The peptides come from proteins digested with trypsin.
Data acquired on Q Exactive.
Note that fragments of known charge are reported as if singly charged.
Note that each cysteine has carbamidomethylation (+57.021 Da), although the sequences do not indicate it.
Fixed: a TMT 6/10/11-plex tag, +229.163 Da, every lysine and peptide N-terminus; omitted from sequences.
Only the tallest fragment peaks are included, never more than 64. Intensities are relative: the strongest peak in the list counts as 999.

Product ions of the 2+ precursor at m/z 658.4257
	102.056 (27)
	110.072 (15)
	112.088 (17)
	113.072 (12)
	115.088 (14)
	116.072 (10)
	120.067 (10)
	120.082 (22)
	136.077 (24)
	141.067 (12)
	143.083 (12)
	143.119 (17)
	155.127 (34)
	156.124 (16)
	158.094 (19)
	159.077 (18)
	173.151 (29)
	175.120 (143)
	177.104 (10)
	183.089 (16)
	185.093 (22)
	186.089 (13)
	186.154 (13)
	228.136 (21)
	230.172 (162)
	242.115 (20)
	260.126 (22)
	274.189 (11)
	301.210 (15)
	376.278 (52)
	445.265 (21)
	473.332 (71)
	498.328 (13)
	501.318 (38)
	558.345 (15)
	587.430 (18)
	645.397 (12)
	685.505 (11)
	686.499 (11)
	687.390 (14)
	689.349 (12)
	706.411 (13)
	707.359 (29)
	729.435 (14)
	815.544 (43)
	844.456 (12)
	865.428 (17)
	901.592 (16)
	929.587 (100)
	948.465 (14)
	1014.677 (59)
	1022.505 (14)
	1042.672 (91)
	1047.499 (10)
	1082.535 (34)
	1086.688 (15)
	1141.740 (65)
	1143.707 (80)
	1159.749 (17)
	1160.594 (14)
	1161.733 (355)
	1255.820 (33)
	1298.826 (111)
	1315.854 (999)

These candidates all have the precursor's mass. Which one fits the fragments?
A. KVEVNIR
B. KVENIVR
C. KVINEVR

Pick B, KVENIVR. Count the b and y ions that match: 7 for A, 10 for B and 7 for C.

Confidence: near certain, 99%
Labelled peaks:
102.056	imm E
112.088	imm R-NH3
158.094	y1-NH3
175.120	y1
230.172	whole tag
274.189	y2
501.318	y4
587.430	b1
686.499	b2
729.435	y6
815.544	b3
901.592	a4
929.587	b4
1014.677	a5
1042.672	b5
1141.740	b6
1315.854	p